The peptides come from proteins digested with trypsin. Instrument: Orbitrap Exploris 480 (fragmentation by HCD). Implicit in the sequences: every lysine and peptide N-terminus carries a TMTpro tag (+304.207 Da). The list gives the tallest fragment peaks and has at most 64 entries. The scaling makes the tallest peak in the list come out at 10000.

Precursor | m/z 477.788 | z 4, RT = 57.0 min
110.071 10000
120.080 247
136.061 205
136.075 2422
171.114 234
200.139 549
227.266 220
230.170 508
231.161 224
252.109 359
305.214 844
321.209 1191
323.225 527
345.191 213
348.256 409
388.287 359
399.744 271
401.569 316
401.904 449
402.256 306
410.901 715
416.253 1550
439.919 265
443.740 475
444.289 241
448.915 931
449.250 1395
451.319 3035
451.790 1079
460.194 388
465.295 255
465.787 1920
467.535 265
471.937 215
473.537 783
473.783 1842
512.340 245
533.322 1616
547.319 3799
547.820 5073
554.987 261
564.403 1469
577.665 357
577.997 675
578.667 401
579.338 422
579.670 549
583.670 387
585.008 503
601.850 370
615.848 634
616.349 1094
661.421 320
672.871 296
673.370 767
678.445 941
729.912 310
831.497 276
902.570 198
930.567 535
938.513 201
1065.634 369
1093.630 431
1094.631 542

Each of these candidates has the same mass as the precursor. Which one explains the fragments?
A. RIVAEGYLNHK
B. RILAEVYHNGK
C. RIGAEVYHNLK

Candidate C. For the b and y ions, the match counts are 6 for A, 3 for B and 14 for C.

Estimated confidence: 99%
Explained peaks: {"110.071": "Imm-H", "136.075": "Imm-Y", "171.114": "int. IG", "231.161": "b1^2+", "252.109": "int. HN", "305.214": "cleaved tag", "399.744": "y4-17^2+", "410.901": "b8^3+", "416.253": "b5^2+", "448.915": "b9^3+", "449.250": "b9^3+ isotope", "451.319": "y1", "465.787": "b6^2+", "547.319": "b7^2+", "547.820": "b7^2+ isotope", "564.403": "y2", "615.848": "b8^2+", "661.421": "y3-17", "672.871": "b9^2+", "678.445": "y3", "831.497": "b5", "902.570": "a6", "930.567": "b6", "1065.634": "a7", "1093.630": "b7", "1094.631": "b7 isotope"}